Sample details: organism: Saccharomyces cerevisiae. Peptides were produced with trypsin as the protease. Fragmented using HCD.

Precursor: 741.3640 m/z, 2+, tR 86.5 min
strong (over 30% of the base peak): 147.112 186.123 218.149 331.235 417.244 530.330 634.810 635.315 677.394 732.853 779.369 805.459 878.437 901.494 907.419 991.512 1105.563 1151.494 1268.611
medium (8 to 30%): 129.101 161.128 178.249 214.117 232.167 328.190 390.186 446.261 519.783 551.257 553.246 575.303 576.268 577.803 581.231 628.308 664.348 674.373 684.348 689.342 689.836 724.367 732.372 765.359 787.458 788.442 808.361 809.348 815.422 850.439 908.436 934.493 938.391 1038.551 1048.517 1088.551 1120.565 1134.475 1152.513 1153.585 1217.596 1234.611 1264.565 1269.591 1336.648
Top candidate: NVDDHNLVEDLAK, 99%
Molecular formula: C62H100N18O24 | Theoretical neutral mass: 1480.7158 Da | Precursor error: -1.6 ppm | Explained intensity: 44% | Order not shown by the fragments: none
Peak annotations:
186.123,a2
732.853,precursor-17^2
1151.494,b10
218.149,y2
1268.611,y11
901.494,y8
635.315,y11^2 M+1
634.810,y11^2
147.112,y1
907.419,b8
331.235,y3
575.303,y5
787.458,y7
1038.551,y9
214.117,b2
446.261,y4
684.348,y12^2
808.361,b7
674.373,y6
581.231,b5
129.101,y1-18
519.783,y9^2
1153.585,y10
732.372,precursor-18^2
1134.475,b10-17
1264.565,b11